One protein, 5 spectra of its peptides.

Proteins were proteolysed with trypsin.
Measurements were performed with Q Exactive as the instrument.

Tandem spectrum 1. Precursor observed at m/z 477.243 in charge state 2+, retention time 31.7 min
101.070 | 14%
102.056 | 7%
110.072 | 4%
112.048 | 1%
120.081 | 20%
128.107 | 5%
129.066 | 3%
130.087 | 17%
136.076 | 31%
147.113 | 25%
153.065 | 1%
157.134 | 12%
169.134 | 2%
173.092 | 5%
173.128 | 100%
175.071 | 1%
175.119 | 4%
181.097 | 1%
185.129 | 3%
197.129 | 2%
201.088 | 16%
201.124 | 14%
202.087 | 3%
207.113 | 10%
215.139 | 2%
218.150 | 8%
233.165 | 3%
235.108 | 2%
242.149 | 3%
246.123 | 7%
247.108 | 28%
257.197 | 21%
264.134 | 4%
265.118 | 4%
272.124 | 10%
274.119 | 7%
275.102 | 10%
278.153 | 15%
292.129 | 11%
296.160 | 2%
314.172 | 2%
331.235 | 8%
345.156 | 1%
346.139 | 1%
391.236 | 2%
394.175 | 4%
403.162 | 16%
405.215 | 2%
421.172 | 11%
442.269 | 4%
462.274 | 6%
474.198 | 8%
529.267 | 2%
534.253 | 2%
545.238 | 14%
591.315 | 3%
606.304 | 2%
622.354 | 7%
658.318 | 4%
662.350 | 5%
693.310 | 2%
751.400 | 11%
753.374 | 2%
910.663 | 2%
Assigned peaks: y(1) = 147.113 | y(2) = 278.153 | y(3) = 391.236 | y(4) = 462.274 | y(5) = 591.315 | y(5)^2 = 296.160 | y(6) = 662.350 | b(2) = 292.129 | y(1)-NH3 = 130.087 | b(2)-H2O = 274.119 | b(2)-NH3 = 275.102 | b(3)-H2O = 345.156 | b(3)-NH3 = 346.139 | b(4)-H2O = 474.198 | b(5)-H2O = 545.238 | b(6)-H2O = 658.318 | a(1) = 101.070 | a(2) = 264.134 | internal AEA = 272.124 | internal EAL = 314.172 | immonium E = 102.056 | immonium Y = 136.076
Top candidate: QYAEALMK - 99%

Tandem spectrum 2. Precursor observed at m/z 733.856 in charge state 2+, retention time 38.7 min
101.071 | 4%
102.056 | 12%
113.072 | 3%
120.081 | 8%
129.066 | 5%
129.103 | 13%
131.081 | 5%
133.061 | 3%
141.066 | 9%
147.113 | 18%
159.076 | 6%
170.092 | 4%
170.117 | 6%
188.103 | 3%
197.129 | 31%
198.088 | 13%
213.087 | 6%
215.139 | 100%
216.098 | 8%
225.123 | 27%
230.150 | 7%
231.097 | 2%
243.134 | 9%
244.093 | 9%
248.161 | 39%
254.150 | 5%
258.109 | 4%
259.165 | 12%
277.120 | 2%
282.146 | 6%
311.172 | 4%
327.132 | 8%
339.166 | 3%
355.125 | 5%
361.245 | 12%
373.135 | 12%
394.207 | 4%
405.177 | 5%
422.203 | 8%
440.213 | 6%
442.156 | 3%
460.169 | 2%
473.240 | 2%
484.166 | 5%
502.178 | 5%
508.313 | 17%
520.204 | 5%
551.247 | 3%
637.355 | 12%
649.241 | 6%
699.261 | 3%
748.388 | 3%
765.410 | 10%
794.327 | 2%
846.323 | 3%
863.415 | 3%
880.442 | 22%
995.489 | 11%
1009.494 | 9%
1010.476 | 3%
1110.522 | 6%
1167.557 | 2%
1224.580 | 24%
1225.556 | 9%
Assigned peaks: y(1) = 147.113 | y(2) = 248.161 | y(3) = 361.245 | y(4) = 508.313 | y(5) = 637.355 | y(6) = 765.410 | y(7) = 880.442 | y(8) = 1009.494 | y(9) = 1110.522 | y(10) = 1167.557 | y(11) = 1224.580 | b(2) = 243.134 | y(1)-H2O = 129.103 | y(2)-H2O = 230.150 | y(6)-NH3 = 748.388 | y(7)-NH3 = 863.415 | b(2)-H2O = 225.123 | b(3)-H2O = 282.146 | b(4)-H2O = 339.166 | b(5)-H2O = 440.213 | a(1) = 102.056 | a(2) = 215.139 | internal GT-CO = 131.081 | internal GT-H2O = 141.066 | internal GT = 159.076 | internal GGT-H2O = 198.088 | internal TE-H2O = 213.087 | internal GGT = 216.098 | internal TE = 231.097 | internal DQ = 244.093 | internal QE = 258.109 | internal EF = 277.120 | internal EDQ-H2O = 355.125 | internal EDQ = 373.135 | internal QEF = 405.177 | internal EDQE = 502.178 | internal DQEF = 520.204 | immonium Q = 101.071 | immonium F = 120.081
Top candidate: ELGGTEDQEFITK - 99%

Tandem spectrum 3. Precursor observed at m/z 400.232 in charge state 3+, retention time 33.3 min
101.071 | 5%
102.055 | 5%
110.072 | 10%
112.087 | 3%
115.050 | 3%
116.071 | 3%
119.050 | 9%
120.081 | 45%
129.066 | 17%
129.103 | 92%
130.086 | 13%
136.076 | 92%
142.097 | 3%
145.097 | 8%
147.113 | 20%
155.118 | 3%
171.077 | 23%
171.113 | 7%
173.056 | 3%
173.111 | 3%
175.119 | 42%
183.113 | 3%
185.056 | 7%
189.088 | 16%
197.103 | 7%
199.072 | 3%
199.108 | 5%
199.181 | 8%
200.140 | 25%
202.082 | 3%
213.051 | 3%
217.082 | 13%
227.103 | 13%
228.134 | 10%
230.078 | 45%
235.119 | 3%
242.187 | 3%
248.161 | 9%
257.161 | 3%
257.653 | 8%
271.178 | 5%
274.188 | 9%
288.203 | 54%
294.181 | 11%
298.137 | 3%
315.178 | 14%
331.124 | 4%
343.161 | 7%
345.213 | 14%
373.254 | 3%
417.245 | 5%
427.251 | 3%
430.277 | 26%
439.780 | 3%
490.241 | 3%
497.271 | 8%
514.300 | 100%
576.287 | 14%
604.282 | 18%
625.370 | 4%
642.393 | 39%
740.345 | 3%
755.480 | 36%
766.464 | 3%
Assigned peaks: y(1) = 175.119 | y(2) = 288.203 | y(3) = 417.245 | y(4) = 514.300 | y(4)^2 = 257.653 | y(5) = 642.393 | y(6) = 755.480 | b(2) = 217.082 | b(3) = 331.124 | y(2)-NH3 = 271.178 | y(4)-NH3 = 497.271 | y(5)-NH3 = 625.370 | b(2)-H2O = 199.072 | a(2) = 189.088 | internal DNL = 343.161 | immonium E = 102.055 | immonium R-NH3 = 112.087
Top candidate: TDNLLKPEIR - 99%
Probable second peptide in the scan: GRFEGGYGVVR/3 at m/z 399.54, with y(2) = 274.188 | y(3) = 373.254 | y(4) = 430.277 | b(4) = 490.241 | b(6) = 604.282

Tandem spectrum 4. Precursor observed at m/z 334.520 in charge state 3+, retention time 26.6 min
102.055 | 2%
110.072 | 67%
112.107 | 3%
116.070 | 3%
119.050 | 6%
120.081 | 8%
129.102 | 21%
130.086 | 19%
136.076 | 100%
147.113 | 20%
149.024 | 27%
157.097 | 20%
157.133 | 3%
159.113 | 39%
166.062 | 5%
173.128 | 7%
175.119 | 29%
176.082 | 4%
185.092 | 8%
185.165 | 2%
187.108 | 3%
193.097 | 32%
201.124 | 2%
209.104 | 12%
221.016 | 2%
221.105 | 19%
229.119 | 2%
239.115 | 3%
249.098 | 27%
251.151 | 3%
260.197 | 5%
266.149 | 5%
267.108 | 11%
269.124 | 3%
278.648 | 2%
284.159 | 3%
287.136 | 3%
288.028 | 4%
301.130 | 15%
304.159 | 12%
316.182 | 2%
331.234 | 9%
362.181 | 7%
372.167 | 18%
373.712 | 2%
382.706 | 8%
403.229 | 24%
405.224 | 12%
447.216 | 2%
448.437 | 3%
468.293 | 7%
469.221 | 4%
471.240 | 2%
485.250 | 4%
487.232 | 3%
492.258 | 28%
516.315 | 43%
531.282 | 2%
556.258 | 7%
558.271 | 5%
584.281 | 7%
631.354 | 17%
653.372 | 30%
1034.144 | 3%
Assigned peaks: y(1) = 147.113 | y(2) = 260.197 | y(3) = 331.234 | y(4) = 468.293 | y(5) = 631.354 | y(5)^2 = 316.182 | b(2) = 185.092 | y(1)-H2O = 129.102 | y(1)-NH3 = 130.086 | a(2) = 157.097 | internal PSV-H2O = 266.149 | internal PSV = 284.159 | internal YHA = 372.167 | internal YHAI = 485.250 | internal SVYH = 487.232 | internal PSVYH = 584.281 | immonium H = 110.072 | immonium Y = 136.076
Top candidate: SPSVYHAIK - 99%

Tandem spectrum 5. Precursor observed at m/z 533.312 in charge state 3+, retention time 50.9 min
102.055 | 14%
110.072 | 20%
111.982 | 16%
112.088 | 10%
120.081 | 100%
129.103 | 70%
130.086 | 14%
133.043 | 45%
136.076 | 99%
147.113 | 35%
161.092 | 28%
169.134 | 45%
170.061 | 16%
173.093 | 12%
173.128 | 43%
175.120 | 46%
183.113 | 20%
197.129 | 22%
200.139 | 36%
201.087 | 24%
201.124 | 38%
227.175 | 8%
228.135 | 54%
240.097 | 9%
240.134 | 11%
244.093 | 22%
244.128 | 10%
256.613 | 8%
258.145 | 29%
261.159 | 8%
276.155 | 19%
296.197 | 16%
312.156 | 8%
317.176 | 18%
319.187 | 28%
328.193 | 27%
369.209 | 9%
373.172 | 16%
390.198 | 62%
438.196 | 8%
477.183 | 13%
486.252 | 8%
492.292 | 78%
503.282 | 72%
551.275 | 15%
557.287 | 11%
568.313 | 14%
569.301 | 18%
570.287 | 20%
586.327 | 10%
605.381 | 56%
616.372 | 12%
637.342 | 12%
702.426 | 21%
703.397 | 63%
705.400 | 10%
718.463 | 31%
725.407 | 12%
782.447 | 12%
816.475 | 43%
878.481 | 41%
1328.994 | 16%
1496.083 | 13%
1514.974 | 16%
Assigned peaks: y(1) = 147.113 | y(2) = 276.155 | y(3) = 390.198 | y(4) = 503.282 | y(5) = 616.372 | y(6) = 703.397 | y(7) = 816.475 | b(5) = 586.327 | b(7) = 782.447 | y(1)-H2O = 129.103 | y(1)-NH3 = 130.086 | y(2)-H2O = 258.145 | y(3)-NH3 = 373.172 | y(4)-NH3 = 486.252 | b(2)-NH3 = 240.134 | b(5)-H2O = 568.313 | b(5)-NH3 = 569.301 | immonium E = 102.055
Top candidate: QKDTLPVLSIINEK - 99%

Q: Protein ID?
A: M18 family aminopeptidase (TPE_0818, S6A870, Treponema pedis).

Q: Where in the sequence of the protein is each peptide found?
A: QYAEALMK (4-11), SPSVYHAIK (16-24), TDNLLKPEIR (133-142), QKDTLPVLSIINEK (173-186), ELGGTEDQEFITK (413-425).

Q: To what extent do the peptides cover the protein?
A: 12% of the protein: 54 of 432 residues.